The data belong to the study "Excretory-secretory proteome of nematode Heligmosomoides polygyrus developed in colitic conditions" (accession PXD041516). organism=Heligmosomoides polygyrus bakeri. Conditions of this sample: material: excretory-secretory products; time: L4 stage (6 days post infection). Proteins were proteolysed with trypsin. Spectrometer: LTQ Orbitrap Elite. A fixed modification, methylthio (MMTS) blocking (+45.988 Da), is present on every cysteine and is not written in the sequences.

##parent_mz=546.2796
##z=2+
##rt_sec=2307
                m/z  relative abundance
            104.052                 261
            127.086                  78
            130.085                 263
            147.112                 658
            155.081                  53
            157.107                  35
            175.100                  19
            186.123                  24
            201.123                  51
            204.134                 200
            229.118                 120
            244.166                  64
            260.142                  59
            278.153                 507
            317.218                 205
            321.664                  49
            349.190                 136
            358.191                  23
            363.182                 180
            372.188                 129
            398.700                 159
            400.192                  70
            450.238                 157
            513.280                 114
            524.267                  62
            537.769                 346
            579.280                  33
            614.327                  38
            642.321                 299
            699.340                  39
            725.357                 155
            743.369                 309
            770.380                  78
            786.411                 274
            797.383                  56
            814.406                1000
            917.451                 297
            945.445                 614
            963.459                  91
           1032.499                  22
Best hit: RNEIETAMK
Assignment confidence: near certain, 99%
Theoretical neutral mass: 1090.5441 Da; Precursor mass error: +0.5 ppm; Matched intensity: 84%; Protein: DUF148 domain-containing protein (HPBE_LOCUS24191, A0A183GNC2); Cleavage: one end was not made by the enzyme; Residues the ladder does not order: R1-E3
Peak assignments:
mz,ion
814.41,b7
147.11,y1
945.45,b8
278.15,y2
537.77,precursor-NH3++
743.37,b6
642.32,b5
917.45,a8
786.41,a7
130.09,y1-NH3
104.05,immonium M
363.18,b6-H2O++
398.70,b7-H2O++
450.24,y4
725.36,b6-H2O
349.19,y3
372.19,b6++
513.28,b4
400.19,b3
260.14,y2-H2O
797.38,b7-NH3
321.66,b5++
614.33,a5
579.28,y5